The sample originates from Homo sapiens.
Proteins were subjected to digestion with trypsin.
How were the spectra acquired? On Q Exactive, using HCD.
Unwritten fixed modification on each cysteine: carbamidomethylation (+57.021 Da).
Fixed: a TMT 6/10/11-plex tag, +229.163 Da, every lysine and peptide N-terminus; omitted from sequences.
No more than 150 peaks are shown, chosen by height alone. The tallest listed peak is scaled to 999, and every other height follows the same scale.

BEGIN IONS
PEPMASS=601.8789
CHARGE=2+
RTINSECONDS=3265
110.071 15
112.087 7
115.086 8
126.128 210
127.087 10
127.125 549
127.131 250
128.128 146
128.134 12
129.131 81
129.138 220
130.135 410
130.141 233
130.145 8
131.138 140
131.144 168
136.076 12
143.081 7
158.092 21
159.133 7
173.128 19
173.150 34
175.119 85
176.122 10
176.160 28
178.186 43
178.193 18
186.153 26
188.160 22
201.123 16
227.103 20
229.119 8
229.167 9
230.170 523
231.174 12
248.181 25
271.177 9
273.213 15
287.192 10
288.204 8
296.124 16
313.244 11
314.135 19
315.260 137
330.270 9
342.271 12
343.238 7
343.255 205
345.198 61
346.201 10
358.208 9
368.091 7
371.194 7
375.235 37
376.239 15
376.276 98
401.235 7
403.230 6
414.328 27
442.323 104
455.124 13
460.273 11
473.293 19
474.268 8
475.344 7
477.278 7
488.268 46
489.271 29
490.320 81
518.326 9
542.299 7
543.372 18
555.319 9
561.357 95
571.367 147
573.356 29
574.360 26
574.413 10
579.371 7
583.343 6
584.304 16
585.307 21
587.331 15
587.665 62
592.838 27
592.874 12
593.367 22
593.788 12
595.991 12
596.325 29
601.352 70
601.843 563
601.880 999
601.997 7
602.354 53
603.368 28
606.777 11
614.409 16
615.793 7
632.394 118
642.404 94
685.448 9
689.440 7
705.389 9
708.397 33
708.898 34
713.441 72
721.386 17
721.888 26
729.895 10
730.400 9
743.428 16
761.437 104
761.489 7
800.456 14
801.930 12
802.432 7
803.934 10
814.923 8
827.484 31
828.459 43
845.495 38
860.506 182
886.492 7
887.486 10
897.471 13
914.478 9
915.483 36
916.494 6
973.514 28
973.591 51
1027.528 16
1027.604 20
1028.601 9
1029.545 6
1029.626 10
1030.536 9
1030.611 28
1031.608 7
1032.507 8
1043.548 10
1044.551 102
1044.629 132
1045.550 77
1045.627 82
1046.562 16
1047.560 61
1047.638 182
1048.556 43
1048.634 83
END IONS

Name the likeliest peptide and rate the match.
IVEAANK - 99%

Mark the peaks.
* 126.128 = tag reporter
* 127.125 = tag reporter
* 127.131 = tag reporter
* 128.128 = tag reporter
* 128.134 = tag reporter
* 129.131 = tag reporter
* 129.138 = tag reporter
* 130.135 = tag reporter
* 130.141 = tag reporter
* 130.145 = tag reporter
* 131.138 = tag reporter
* 131.144 = tag reporter
* 230.170 = tag ion
* 231.174 = tag ion+i
* 315.260 = a1
* 343.255 = b1
* 371.194 = internal-VEAA
* 376.276 = y1
* 414.328 = a2
* 442.323 = b2
* 473.293 = y2-NH3
* 490.320 = y2
* 543.372 = a3
* 561.357 = y3
* 571.367 = b3
* 592.874 = parent-H2O(2+)
* 593.367 = parent-NH3(2+)
* 601.880 = parent(2+)
* 614.409 = a4
* 632.394 = y4
* 642.404 = b4
* 685.448 = a5
* 713.441 = b5
* 743.428 = y5-H2O
* 761.437 = y5
* 827.484 = b6
* 860.506 = y6